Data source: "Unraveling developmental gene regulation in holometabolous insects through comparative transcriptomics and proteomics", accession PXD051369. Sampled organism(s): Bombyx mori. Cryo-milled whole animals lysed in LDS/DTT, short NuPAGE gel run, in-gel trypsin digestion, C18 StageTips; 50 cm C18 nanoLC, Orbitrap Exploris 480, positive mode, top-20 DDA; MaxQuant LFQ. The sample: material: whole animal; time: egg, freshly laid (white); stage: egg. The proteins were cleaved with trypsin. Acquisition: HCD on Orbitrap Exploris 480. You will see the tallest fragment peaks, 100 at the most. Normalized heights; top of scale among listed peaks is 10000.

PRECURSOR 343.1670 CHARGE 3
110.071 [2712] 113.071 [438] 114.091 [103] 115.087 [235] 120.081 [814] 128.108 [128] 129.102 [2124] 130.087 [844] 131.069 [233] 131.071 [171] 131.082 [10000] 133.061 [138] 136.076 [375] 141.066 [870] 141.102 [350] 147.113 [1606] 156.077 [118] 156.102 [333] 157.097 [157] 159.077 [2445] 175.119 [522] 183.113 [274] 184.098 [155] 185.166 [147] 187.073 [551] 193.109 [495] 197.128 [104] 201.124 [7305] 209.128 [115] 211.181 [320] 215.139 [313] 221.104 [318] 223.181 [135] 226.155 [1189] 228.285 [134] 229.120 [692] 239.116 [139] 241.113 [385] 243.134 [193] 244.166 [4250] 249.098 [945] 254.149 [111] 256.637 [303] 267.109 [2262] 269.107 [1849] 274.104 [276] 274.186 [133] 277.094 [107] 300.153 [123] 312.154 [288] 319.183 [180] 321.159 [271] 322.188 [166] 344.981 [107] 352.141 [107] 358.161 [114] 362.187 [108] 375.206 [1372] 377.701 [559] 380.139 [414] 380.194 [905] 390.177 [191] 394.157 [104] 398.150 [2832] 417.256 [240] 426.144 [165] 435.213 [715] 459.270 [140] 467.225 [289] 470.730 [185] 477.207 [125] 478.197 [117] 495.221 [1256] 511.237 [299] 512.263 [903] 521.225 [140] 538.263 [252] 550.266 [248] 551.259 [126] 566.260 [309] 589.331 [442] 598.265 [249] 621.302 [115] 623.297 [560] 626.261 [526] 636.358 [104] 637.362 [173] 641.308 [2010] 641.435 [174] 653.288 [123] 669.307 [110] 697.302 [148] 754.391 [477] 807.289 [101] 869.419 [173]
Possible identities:
1) SADIEHMPK [99%]
Mods: none
Formula: C43H70N12O15S
Explained intensity: 82%
Bond coverage: 8 of 8
Stretches of unproven order: none
Fragment matches: 147.113 (y_1 +K) | 244.166 (y_2 +P) | 375.206 (y_3 +M) | 512.263 (y_4 +H) | 256.637 (y_4++) | 641.308 (y_5 +E) | 321.159 (y_5++) | 754.391 (y_6 +I) | 377.701 (y_6++) | 869.419 (y_7 +D) | 435.213 (y_7++) | 470.730 (y_8++ +A) | 159.077 (b_2 +SA) | 274.104 (b_3 +D) | 653.288 (b_6 +IEH) | 129.102 (y_1-H2O) | 130.087 (y_1-NH3) | 226.155 (y_2-H2O) | 623.297 (y_5-H2O) | 312.154 (y_5-H2O++) | 141.066 (b_2-H2O) | 131.082 (a_2) | 187.073 (int AD) | 201.124 (int DI-CO) | 215.139 (int IE-CO) | 229.120 (int DI) | 239.116 (int EH-CO) | 241.113 (int HM-CO) | 243.134 (int IE) | 249.098 (int EH-H2O) | 267.109 (int EH) | 269.107 (int HM) | 358.161 (int DIE) | 380.139 (int EHM-H2O) | 380.194 (int IEH) | 398.150 (int EHM) | 495.221 (int DIEH) | 511.237 (int IEHM) | 110.071 (imm H)